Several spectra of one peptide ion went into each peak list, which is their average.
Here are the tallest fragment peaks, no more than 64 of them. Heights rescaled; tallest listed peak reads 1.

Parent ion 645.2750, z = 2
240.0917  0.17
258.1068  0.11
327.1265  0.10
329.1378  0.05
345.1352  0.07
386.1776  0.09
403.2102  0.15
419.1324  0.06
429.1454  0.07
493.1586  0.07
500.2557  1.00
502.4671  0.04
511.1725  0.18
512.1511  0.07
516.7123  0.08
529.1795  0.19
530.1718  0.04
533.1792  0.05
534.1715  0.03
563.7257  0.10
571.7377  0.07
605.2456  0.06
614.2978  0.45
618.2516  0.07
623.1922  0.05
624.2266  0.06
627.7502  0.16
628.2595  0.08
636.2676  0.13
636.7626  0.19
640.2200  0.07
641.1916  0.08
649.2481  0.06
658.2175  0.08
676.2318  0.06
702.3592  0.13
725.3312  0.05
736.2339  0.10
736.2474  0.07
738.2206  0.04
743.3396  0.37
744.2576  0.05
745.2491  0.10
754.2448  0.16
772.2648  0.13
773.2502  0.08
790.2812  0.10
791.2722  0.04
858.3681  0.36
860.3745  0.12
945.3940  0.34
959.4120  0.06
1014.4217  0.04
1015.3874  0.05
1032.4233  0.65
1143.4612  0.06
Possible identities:
1. EQSSDENPPMR (99%)
Modifications: none | Calculated monoisotopic mass: 1288.5354 Da | Explained intensity: 71% | Cleavages seen: 7 of 10 | Stretches of unproven order: E1-Q2, P9-R11
What each peak is: y4 = 500.2557, y9 = 1032.4233, y5 = 614.2978, y6 = 743.3396, y7 = 858.3681, y8 = 945.3940, b5-H2O = 529.1795, parent-NH3++ = 636.7626, b2-H2O = 240.0917, y3 = 403.2102, parent-H2O++ = 636.2676, b7-H2O = 772.2648, b2 = 258.1068, b7 = 790.2812, b3-H2O = 327.1265, y3-NH3 = 386.1776, b7-NH3 = 773.2502, b6-H2O = 658.2175, y9++ = 516.7123, y10-H2O++ = 571.7377, b3 = 345.1352, int. SSDE = 419.1324, b6 = 676.2318, y10-NH3 = 1143.4612, y9-NH3 = 1015.3874, y6-H2O = 725.3312, b7 isotope = 791.2722, b5-NH3 = 530.1718, y9-H2O = 1014.4217

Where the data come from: Organism of origin: Zea mays. The spectra were recorded with CID fragmentation.